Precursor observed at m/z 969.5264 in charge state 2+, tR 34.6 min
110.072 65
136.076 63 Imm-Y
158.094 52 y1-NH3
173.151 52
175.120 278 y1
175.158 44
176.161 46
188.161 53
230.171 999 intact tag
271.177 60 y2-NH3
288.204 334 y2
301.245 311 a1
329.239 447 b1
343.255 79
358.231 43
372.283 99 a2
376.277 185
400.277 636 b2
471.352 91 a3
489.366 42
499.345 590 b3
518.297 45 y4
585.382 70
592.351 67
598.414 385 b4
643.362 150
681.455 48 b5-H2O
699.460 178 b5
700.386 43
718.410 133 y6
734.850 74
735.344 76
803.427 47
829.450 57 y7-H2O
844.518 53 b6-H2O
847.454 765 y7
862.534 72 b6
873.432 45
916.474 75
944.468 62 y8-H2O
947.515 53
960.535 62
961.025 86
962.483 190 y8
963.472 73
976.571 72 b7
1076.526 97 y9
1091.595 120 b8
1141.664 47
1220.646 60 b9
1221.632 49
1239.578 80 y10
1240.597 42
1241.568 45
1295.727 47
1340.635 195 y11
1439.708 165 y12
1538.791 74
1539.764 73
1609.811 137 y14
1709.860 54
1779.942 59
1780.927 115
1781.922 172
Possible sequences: {"[TMT6plex]-VAVVTYNN[Deamidated]EVTTEIR": 0.99}
Calculated mass: 1937.0309 Da; Backbone bonds with an ion: 12 of 14; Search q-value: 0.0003; Source protein: Collagen alpha-3(VI) chain (COL6A3, P12111); Residues: 2445-2459; Residues the ladder does not order: V10-T11, T12-E13

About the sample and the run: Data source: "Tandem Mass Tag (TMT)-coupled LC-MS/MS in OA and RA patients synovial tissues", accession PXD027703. Origin (species): Homo sapiens. Sample details: run type: fraction series; material: synovial tissue; mixed groups: rheumatoid arthritis pools and osteoarthritis pools; extract: high pH reversed-phase peptide fraction. Peptides were produced with trypsin as the protease. MS2 spectra: HCD, acquired on Q Exactive.